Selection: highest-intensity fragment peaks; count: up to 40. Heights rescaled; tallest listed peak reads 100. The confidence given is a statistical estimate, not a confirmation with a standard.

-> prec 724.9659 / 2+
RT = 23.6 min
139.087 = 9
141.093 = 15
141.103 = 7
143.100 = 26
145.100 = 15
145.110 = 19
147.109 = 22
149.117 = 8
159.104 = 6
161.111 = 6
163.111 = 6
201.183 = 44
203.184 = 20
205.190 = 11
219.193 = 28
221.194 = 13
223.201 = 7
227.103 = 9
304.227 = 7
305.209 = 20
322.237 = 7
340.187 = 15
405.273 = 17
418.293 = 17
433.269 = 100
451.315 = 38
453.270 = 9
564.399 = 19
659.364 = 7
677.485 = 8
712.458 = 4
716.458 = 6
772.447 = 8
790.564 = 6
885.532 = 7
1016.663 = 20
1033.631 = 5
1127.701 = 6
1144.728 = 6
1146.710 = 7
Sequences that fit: {"[+304.2054]-QPELIIK[+304.2054]": "95%"}
PTMs: an iTRAQ 8-plex tag on the N-terminus and an iTRAQ 8-plex tag on K7
Calculated mass: 1447.9224 Da
Mass error: -3.5 ppm
Explained intensity: 46%
Bonds covered: 5 of 6
Protein: SWIM-type domain-containing protein (MAE_40180, B0JQX1)
Location: 93-99
Taxon: Microcystis aeruginosa
Identified fragments: y1 = 451.315, y2 = 564.399, y3 = 677.485, y4 = 790.564, y6 = 1016.663, b1 = 433.269, b3 = 659.364, b4 = 772.447, b5 = 885.532, a1 = 405.273, p-NH3++ = 716.458, internal PEL = 340.187, internal PELI = 453.270, cleaved tag = 305.209

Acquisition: The sample originates from Microcystis aeruginosa. Experimental condition: strain: FACHB-905; material: cells; medium: BG-11 with varied phosphorus; time: 7 days; mixed conditions: phosphorus 5.4 mg/L (2 replicates), 0.054 mg/L (3 replicates), 0 mg/L (3 replicates); fraction: SCX fraction 6. Digestion protease: trypsin. Fragmentation by HCD; spectra measured on Q Exactive HF.